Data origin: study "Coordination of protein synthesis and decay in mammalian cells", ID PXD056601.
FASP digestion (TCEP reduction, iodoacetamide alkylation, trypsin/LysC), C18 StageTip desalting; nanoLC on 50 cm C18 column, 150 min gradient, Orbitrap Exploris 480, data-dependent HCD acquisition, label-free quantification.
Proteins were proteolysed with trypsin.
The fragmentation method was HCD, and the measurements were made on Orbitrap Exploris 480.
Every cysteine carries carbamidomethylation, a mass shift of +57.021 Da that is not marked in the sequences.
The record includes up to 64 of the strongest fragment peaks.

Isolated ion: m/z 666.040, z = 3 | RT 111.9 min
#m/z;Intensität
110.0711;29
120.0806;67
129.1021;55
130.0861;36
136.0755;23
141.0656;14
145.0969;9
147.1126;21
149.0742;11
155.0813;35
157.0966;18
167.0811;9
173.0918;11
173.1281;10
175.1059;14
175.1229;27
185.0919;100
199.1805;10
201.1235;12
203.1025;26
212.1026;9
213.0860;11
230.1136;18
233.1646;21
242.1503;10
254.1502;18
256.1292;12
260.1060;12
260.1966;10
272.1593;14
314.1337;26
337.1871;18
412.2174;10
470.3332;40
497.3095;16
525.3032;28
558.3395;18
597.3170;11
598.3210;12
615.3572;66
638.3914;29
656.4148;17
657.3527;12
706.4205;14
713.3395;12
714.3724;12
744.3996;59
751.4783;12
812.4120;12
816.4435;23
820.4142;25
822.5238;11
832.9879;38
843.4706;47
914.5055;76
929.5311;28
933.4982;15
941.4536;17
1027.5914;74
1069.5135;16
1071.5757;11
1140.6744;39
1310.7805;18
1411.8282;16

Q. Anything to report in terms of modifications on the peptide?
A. No, none.

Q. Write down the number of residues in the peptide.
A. 20 amino acid residues.

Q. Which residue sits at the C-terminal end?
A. Residue: arginine (R).

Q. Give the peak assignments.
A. y5 (558.3395), y6 (615.3572), y7 (744.3996), y8 (843.4706), y9 (914.5055), y10 (1027.5914), y11 (1140.6744), y13 (1310.7805), y14 (1411.8282), y14^2 (706.4205), y17^2 (832.9879), b2 (203.1025), b2-18 (185.0919), b3-18 (314.1337), a2 (175.1059), internal GV-28 (129.1021), internal PG (155.0813), internal GV (157.0966), internal VT-28 (173.1281), internal VT (201.1235), internal PGV (254.1502), internal PAS (256.1292), internal TGL (272.1593), internal PGVTG (412.2174), internal PGVTGL (525.3032)

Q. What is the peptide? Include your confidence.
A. TTEPGVTGLILAVEGPASKR, very high

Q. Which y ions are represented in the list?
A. y5, y6, y7, y8, y9, y10, y11, y13, y14 and y17.

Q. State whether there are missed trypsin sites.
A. Cleavage did not occur after K19; the total is 1.

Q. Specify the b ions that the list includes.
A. b2.